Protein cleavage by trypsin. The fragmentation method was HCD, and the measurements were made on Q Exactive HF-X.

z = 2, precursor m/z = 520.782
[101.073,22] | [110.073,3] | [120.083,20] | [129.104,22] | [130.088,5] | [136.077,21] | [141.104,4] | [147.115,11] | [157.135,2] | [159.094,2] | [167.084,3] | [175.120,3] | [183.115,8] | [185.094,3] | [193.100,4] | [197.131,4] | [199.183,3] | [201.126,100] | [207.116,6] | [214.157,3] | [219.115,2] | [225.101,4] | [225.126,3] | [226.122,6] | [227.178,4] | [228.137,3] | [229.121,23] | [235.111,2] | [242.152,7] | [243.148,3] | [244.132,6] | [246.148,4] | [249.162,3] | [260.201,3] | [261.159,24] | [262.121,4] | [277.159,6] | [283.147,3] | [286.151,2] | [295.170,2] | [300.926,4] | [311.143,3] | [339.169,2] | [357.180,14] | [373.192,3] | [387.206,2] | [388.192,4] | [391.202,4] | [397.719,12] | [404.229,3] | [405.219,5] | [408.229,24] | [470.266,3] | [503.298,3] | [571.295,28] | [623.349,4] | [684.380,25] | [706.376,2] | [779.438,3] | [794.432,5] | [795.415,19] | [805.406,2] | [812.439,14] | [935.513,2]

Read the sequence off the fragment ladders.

Precursor record: m/z 520.782 | charge 2+ | neutral mass 1039.549 Da.

With water plus a proton (19.018) as the starting point, the y ladder from the C-terminus reads:
y1 147.115: +128.097 = K
y2 261.159: +114.044 = N
y3 408.229: +147.070 = F
y4 571.295: +163.066 = Y
y5 684.380: +113.085 = L/I
y6 812.439: +128.059 = Q
From the end of the y ladder to the whole peptide (MH+): 228.12 = a gap, perhaps D + L/I, or E + V

From a start of one proton (1.007), the b ions read from the N-terminal end:
b2 229.121: +228.114 = a gap, perhaps D + L/I, or E + V
b3 357.180: +128.059 = Q
b4 470.266: +113.086 = L/I

Combined: <228.114>QLYFNK. These steps give only the mass of each gap. Mass does not tell L from I, so L stands for either.

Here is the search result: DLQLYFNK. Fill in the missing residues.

DL weighs 228.111, for the gap of 228.114.
Peptide mass: 1039.534 Da (calculated).

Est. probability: 0.99
Peak annotations: {"101.073": "Q immonium", "120.083": "F immonium", "129.104": "y1-H2O", "130.088": "y1-NH3", "136.077": "Y immonium", "147.115": "y1", "201.126": "a2", "214.157": "LQ-CO internal", "229.121": "b2", "242.152": "LQ internal", "243.148": "y2-H2O", "244.132": "y2-NH3", "249.162": "LY-CO internal", "261.159": "y2", "262.121": "FN internal", "277.159": "LY internal", "283.147": "YF-CO internal", "286.151": "y4²⁺", "311.143": "YF internal", "339.169": "b3-H2O", "357.180": "b3", "391.202": "y3-NH3", "405.219": "QLY internal", "408.229": "y3", "470.266": "b4", "571.295": "y4", "684.380": "y5", "795.415": "y6-NH3", "812.439": "y6"}